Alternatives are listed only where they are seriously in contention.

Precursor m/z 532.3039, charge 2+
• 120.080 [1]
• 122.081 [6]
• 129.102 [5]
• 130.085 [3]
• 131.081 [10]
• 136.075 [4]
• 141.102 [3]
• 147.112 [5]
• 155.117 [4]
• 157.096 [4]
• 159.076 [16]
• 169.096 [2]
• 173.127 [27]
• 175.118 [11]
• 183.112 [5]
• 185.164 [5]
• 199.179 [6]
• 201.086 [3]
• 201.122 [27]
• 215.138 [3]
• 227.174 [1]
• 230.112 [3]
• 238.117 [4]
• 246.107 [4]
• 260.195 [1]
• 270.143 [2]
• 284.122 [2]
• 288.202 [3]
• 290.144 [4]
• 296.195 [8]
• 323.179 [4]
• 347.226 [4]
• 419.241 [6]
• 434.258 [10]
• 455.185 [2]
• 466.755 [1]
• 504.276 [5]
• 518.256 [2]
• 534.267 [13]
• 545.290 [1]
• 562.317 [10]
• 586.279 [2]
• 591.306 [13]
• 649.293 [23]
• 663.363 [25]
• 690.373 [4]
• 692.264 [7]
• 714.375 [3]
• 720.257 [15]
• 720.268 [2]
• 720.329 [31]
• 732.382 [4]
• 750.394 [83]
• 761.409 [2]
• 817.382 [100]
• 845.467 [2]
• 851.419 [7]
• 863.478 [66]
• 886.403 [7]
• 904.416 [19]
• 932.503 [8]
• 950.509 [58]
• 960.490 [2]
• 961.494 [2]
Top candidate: LSLSTQSSLK - very high, 99%
Chemical formula: C45H82N12O17
Matched intensity: 50%
Cleavages seen: 9 of 9
Measured neutral mass: 1062.593 Da
Residues the ladder does not order: none
Ion assignments:
• 120.080 [1] none
• 122.081 [6] none
• 129.102 [5] y1-H2O
• 130.085 [3] y1-NH3
• 131.081 [10] none
• 136.075 [4] none
• 141.102 [3] none
• 147.112 [5] y1
• 155.117 [4] none
• 157.096 [4] none
• 159.076 [16] none
• 169.096 [2] none
• 173.127 [27] a2
• 175.118 [11] none
• 183.112 [5] b2-H2O
• 185.164 [5] none
• 199.179 [6] none
• 201.086 [3] none
• 201.122 [27] b2
• 215.138 [3] none
• 227.174 [1] none
• 230.112 [3] TQ internal
• 238.117 [4] none
• 246.107 [4] none
• 260.195 [1] y2
• 270.143 [2] none
• 284.122 [2] none
• 288.202 [3] none
• 290.144 [4] none
• 296.195 [8] b3-H2O
• 323.179 [4] y6-H2O 2+
• 347.226 [4] y3
• 419.241 [6] none
• 434.258 [10] y4
• 455.185 [2] none
• 466.755 [1] y9-H2O 2+
• 504.276 [5] none
• 518.256 [2] none
• 534.267 [13] none
• 545.290 [1] y5-NH3
• 562.317 [10] y5
• 586.279 [2] none
• 591.306 [13] none
• 649.293 [23] none
• 663.363 [25] y6
• 690.373 [4] none
• 692.264 [7] none
• 714.375 [3] none
• 720.257 [15] none
• 720.268 [2] none
• 720.329 [31] none
• 732.382 [4] y7-H2O
• 750.394 [83] y7
• 761.409 [2] none
• 817.382 [100] none
• 845.467 [2] y8-H2O
• 851.419 [7] none
• 863.478 [66] y8
• 886.403 [7] none
• 904.416 [19] none
• 932.503 [8] y9-H2O
• 950.509 [58] y9
• 960.490 [2] none
• 961.494 [2] none

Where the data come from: The sample comes from Arabidopsis thaliana. Sample details: strain: Col-0; extract: anti-YFP co-immunoprecipitate. Cleavage enzyme: trypsin. MS instrument: Q Exactive. The peak lists were processed by MaxQuant, which moves fragments of known charge to their 1+ m/z.